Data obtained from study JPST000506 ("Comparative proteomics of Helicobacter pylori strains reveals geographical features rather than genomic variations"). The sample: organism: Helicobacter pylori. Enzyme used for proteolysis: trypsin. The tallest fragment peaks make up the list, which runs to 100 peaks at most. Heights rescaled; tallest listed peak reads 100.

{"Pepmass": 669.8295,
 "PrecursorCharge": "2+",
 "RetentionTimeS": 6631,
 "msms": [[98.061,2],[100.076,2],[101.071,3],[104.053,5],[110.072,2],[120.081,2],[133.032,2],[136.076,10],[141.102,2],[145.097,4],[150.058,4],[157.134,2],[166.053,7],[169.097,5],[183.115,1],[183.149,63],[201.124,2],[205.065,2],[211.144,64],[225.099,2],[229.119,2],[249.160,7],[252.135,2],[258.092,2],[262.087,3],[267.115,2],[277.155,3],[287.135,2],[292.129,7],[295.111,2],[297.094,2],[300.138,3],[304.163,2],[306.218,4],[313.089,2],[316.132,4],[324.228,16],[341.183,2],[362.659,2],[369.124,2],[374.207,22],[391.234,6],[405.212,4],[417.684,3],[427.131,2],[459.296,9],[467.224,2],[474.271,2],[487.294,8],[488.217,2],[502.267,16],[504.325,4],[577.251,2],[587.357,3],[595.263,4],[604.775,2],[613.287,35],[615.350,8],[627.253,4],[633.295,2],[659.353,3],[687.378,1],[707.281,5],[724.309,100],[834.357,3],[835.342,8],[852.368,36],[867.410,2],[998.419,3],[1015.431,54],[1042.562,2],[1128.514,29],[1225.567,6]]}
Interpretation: LPLYQPC(cam)YRE
Certainty: secure
Next best: -
Elemental formula: C61H91N15O17S
Annotated peaks: 304.163 -> y2; 467.224 -> y3; 627.253 -> y4; 724.309 -> y5; 362.659 -> y5(2+); 852.368 -> y6; 1015.431 -> y7; 1128.514 -> y8; 1225.567 -> y9; 613.287 -> y9(2+); 211.144 -> b2; 324.228 -> b3; 487.294 -> b4; 615.350 -> b5; 287.135 -> y2-NH3; 707.281 -> y5-NH3; 834.357 -> y6-H2O; 835.342 -> y6-NH3; 417.684 -> y6-H2O(2+); 604.775 -> y9-NH3(2+); 306.218 -> b3-H2O; 183.149 -> a2; 459.296 -> a4; 587.357 -> a5; 249.160 -> internal-LY-CO; 258.092 -> internal-PC(cam); 277.155 -> internal-LY; 292.129 -> internal-YQ; 374.207 -> internal-PLY; 405.212 -> internal-LYQ; 502.267 -> internal-PLYQ; 101.071 -> imm. Q; 136.076 -> imm. Y